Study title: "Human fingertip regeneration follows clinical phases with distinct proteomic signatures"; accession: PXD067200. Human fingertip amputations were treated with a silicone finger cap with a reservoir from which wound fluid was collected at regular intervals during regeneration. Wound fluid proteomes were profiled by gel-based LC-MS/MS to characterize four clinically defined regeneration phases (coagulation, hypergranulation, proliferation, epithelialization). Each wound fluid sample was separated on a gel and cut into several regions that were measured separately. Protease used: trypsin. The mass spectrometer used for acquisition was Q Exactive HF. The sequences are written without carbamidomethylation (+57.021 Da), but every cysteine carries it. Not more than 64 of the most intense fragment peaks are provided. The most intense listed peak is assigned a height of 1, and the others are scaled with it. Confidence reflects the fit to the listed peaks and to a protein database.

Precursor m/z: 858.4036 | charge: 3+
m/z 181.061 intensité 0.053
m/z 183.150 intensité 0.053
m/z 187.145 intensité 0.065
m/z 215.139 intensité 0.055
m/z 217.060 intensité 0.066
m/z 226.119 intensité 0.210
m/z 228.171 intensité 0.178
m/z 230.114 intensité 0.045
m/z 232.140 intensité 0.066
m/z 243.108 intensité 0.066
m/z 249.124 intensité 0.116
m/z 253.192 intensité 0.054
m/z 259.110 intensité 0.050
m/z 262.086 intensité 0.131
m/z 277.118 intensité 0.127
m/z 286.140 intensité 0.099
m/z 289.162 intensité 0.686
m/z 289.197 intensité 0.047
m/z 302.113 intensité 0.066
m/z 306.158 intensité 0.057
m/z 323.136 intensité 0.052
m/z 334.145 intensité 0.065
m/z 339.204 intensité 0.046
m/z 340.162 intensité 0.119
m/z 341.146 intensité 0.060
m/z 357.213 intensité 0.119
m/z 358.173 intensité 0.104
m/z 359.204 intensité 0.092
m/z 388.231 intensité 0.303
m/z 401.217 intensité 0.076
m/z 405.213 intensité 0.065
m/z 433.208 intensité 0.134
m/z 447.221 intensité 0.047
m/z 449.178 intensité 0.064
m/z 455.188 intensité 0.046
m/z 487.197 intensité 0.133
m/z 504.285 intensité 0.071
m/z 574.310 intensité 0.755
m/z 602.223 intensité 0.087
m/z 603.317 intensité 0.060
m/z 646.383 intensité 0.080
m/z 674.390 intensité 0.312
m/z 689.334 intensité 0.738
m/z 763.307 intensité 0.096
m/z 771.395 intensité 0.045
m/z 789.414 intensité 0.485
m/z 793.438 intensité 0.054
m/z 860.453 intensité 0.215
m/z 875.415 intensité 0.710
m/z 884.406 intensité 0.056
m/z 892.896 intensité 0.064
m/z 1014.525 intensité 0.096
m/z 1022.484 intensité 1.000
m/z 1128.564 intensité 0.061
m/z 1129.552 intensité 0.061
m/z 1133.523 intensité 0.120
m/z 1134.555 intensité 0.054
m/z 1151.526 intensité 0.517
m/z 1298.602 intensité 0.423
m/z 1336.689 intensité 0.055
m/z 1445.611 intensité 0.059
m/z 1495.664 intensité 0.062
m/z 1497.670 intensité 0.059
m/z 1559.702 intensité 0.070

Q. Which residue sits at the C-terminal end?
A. The residue is arginine (R).

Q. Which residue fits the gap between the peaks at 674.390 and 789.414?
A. With a residue mass of 115.027, aspartate (D) matches the gap of 115.024.

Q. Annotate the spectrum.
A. 226.119 -> internal PQ, 228.171 -> b2, 232.140 -> y2, 243.108 -> internal QN, 249.124 -> internal EF-CO, 262.086 -> internal NM[Oxidation], 277.118 -> internal EF, 286.140 -> internal GID, 289.162 -> y3, 302.113 -> internal WD, 339.204 -> b3-H2O, 340.162 -> internal PQN, 341.146 -> internal DPQ, 357.213 -> b3, 388.231 -> y4, 405.213 -> internal KEF, 433.208 -> internal FGID, 447.221 -> internal EFGI, 449.178 -> internal FWD, 455.188 -> internal DPQN, 487.197 -> internal PQNM[Oxidation], 504.285 -> b4, 574.310 -> y5, 674.390 -> b6, 689.334 -> y6, 763.307 -> internal PQNM[Oxidation]FE, 789.414 -> b7, 875.415 -> y7, 892.896 -> y14(2+), 1014.525 -> b9, 1022.484 -> y8, 1128.564 -> b10, 1133.523 -> y9-H2O, 1151.526 -> y9, 1298.602 -> y10

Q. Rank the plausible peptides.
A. VKEFGIDPQNM[Oxidation]FEFWDWVGGR
P(correct): 0.99
Other candidates: none in contention